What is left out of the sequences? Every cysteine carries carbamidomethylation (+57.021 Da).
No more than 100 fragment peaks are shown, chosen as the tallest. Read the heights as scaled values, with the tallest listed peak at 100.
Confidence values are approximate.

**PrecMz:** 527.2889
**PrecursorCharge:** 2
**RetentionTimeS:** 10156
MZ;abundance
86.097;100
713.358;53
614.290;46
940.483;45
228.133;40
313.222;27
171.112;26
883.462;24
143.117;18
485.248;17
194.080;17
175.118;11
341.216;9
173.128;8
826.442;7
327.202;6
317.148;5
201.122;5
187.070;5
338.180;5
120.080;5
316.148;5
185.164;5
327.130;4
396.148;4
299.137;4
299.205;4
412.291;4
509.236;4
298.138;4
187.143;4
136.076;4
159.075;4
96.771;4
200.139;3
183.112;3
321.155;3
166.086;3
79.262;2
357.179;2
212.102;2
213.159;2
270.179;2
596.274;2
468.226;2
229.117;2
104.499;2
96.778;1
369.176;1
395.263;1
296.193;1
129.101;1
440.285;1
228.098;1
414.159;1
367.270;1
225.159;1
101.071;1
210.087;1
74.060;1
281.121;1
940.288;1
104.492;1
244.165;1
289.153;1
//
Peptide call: LGGLVEFYR
Match probability: 99%
Chemical formula: C50H76N12O13
Calculated mass: 1052.5655 Da
Cleavages seen: 8 of 8
Neutral mass: 1052.563 Da
Cleavage: one end was not made by the enzyme
Order taken from the database: none
Peak labels: imm(L/I) 86.097 | imm(F) 120.080 | imm(Y) 136.076 | a2 143.117 | b2 171.112 | y1 175.118 | int. LV-CO 185.164 | a3 200.139 | int. VE-CO 201.122 | int. LV 213.159 | b3 228.133 | int. VE 229.117 | int. GLV 270.179 | y4-NH3++ 299.137 | a4 313.222 | y2-NH3 321.155 | int. GGLV 327.202 | y2 338.180 | b4 341.216 | y5++ 357.179 | a5 412.291 | b5 440.285 | y3-NH3 468.226 | y3 485.248 | y4-H2O 596.274 | y4 614.290 | y5 713.358 | y6 826.442 | y7 883.462 | y8 940.483

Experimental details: Enzymatic digestion was performed using trypsin. Acquisition: HCD on Q Exactive.